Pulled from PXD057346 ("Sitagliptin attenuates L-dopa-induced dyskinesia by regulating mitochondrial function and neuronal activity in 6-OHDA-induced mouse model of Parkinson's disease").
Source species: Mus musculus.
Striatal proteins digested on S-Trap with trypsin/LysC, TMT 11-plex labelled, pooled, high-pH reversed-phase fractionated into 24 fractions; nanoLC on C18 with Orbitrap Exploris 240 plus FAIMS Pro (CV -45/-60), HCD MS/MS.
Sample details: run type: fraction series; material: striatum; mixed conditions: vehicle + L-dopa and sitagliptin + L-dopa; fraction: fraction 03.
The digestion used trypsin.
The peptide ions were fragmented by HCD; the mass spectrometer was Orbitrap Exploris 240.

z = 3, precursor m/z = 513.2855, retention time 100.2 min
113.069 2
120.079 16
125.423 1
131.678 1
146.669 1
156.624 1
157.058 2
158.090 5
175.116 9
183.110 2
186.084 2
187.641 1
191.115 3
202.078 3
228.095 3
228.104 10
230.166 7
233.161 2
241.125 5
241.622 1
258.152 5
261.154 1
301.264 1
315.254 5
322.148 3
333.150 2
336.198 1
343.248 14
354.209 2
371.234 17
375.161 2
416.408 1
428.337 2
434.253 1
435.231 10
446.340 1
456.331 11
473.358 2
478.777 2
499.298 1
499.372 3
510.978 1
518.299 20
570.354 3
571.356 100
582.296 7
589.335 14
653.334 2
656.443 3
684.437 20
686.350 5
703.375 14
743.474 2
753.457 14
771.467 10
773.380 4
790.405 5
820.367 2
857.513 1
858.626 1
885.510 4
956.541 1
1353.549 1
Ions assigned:
  571.36 b3
  684.44 b4
  518.30 y4-CH4SO
  371.23 y3-CH4SO
  120.08 immonium F
  753.46 b5-H2O
  343.25 b1
  703.38 y6-CH4SO
  589.34 y5-CH4SO
  456.33 b2
  435.23 y3
  771.47 b5
  175.12 y1
  582.30 y4
  230.17 intact tag
  315.25 a1
  258.15 y2-CH4SO
  158.09 y1-NH3
  790.41 y7-CH4SO
  885.51 b6
  202.08 int. SN
  322.15 y2
  656.44 a4
  743.47 a5
  653.33 y5
  333.15 int. NAF
  186.08 int. NA
  233.16 int. FL-CO
  428.34 a2
  956.54 b7
  857.51 a6
  261.15 int. FL
Candidate peptides: {"[+229.1629]-ILDLSNAFLM[+15.9949]R": "99%"}
Chemical formula: C66[13C]4H117N16[15N]O19S
Error: -12.4 ppm
Cleavages seen: 10 of 10
Protein match: Mitochondrial intermediate peptidase (Mipep, A6H611)
Organism: Mus musculus
Residues whose order the peaks leave open: none